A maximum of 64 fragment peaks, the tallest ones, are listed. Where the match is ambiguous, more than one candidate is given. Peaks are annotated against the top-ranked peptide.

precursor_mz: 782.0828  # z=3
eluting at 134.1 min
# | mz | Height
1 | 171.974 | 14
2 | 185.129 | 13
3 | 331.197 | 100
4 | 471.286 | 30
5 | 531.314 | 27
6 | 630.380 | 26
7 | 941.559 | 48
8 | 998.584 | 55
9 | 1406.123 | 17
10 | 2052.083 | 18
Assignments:
- y3 +PSK, 331.20
- y5 +SL, 531.31
- y6 +V, 630.38
- y9 +PTL, 941.56
- y9++, 471.29
- y10 +G, 998.58
- b2 +AL, 185.13
Shortlist:
  ALGFTADLLDGGSGAGPTLVSLPSK [very likely, 90%]
Molecular formula: C104H170N26O35; Theoretical neutral mass: 2343.2322 Da; Bonds covered: 6 of 24; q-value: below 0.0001; Measured neutral mass: 2343.227 Da; Order not shown by the fragments: A1-L2, G3-A15, P17-L19, S21-L22, P23-K25

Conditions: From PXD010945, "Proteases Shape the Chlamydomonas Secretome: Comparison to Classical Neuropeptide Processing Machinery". The origin of the sample is Chlamydomonas reinhardtii. Recorded for this sample: material: soluble secretome of mating gametes; extract: SDS-PAGE gel slice, tryptic digest. Digestion was done with trypsin. The experiment used Orbitrap Fusion as its mass spectrometer.